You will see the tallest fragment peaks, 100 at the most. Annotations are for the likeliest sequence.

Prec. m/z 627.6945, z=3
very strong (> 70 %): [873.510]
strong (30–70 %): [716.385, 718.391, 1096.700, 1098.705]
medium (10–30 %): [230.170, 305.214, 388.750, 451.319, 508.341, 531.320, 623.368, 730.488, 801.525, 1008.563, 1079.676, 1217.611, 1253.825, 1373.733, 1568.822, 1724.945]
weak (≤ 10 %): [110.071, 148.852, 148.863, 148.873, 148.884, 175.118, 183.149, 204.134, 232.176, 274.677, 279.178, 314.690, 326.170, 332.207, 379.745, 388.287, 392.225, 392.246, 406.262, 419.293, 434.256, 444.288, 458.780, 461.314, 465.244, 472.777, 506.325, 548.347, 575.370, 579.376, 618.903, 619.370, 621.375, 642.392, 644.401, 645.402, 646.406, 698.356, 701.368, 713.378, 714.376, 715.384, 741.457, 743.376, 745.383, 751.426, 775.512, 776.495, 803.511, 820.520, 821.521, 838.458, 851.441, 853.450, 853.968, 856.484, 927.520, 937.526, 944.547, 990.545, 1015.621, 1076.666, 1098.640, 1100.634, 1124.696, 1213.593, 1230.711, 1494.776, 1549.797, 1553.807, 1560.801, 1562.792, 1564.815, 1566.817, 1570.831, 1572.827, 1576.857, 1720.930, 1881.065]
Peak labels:
451.319	y1 +K[+304.2071]
508.341	y2 +G
623.368	y3 +D
751.426	y4 +Q
838.458	y5 +S
937.526	y6 +V
1008.563	y7 +A
392.246	b1 +[+304.2071]-S
548.347	b2 +R
274.677	b2(2+)
645.402	b3 +P
379.745	b4(2+) +L
873.510	b5 +N[+0.9840]
944.547	b6 +A
472.777	b6(2+)
1373.733	b10
990.545	y7-H2O
531.320	b2-NH3
314.690	b3-NH3(2+)
741.457	b4-NH3
856.484	b5-NH3
927.520	b6-NH3
1881.065	p
326.170	int. PLN[+0.9840]
305.214	whole tag
Proposed peptide: [+304.2071]-SRPLN[+0.9840]AVSQDGK[+304.2071]
Est. probability: 0.99
Runners-up: none
Mods: a TMTpro tag on the N-terminus, deamidation on N5 and a TMTpro tag on K12; Molecular formula: C68[13C]14H139N19[15N]4O26; Mass error: +0.2 ppm; Explained intensity: 33%; Bonds covered: 11 of 11; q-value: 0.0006; Precursor neutral mass: 1880.062 Da; Residues whose order the peaks leave open: none

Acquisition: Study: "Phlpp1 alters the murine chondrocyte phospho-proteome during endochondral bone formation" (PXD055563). Sample origin: Mus musculus. Conditions of this sample: material: chondrocytes; extract: total protein (unenriched); fraction: 01. Proteins were digested with trypsin. Measured on Orbitrap Fusion Lumos.